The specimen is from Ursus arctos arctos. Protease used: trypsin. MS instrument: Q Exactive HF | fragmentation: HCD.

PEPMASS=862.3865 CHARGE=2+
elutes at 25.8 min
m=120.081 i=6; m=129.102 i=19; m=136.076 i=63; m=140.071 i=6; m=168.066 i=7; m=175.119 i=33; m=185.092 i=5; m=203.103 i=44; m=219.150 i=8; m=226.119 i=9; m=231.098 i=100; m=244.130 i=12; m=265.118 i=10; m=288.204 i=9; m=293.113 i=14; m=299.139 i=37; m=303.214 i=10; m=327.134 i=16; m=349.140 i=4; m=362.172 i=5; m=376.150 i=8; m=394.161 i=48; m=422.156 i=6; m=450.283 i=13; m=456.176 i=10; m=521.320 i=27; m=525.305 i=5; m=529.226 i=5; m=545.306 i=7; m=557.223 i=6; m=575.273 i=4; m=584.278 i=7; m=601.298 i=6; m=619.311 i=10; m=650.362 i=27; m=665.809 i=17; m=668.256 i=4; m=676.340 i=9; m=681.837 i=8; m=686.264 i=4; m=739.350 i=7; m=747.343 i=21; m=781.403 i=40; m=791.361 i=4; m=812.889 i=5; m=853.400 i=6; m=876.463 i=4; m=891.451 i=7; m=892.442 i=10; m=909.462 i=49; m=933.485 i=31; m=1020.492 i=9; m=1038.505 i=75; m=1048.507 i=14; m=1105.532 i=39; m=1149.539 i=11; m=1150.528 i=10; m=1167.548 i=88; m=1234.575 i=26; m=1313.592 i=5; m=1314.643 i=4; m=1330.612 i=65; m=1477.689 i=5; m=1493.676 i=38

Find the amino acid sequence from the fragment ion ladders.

At charge 2+, a precursor m/z of 862.3865 gives a neutral mass of 1722.758 Da.

y ladder, read from the C-terminal end, beginning with water plus a proton (19.018):
y1 175.119: +156.101 = R
y2 303.214: +128.095 = K
y3 450.283: +147.069 = F
y4 521.320: +71.037 = A
y5 650.362: +129.042 = E
y6 781.403: +131.041 = M
y7 909.462: +128.059 = Q
y8 1038.505: +129.043 = E
y9 1167.548: +129.043 = E
y10 1330.612: +163.064 = Y
y11 1493.676: +163.064 = Y
Mass difference, last y ion to MH+: 230.09 = perhaps E + T, or M + V (order unknown)

Here is the b series, read from the N-terminus and starting from a proton (1.007):
b2 231.098: +230.091 = perhaps E + T, or M + V (order unknown)
b3 394.161: +163.063 = Y
b4 557.223: +163.062 = Y
b5 686.264: +129.041 = E

Result: (230.091 Da)YYEEQMEAFKR, incomplete where a mass is shown.

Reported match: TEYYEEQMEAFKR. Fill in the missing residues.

230.091: TE, 230.090 by calculation
The peptide's calculated mass is 1722.756 Da.

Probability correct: 99%
Fragment matches: 175.119 (y1); 303.214 (y2); 450.283 (y3); 521.320 (y4); 650.362 (y5); 781.403 (y6); 909.462 (y7); 1038.505 (y8); 1167.548 (y9); 584.278 (y9++); 1330.612 (y10); 665.809 (y10++); 1493.676 (y11); 747.343 (y11++); 231.098 (b2); 394.161 (b3); 557.223 (b4); 686.264 (b5); 891.451 (y7-H2O); 892.442 (y7-NH3); 1020.492 (y8-H2O); 1149.539 (y9-H2O); 1150.528 (y9-NH3); 575.273 (y9-H2O++); 1313.592 (y10-NH3); 376.150 (b3-H2O); 668.256 (b5-H2O); 203.103 (a2); 529.226 (a4); 265.118 (internal-EY-CO); 293.113 (internal-EY); 299.139 (internal-YY-CO); 327.134 (internal-YY); 422.156 (internal-YEE); 456.176 (internal-EYY); 120.081 (immonium F); 136.076 (immonium Y)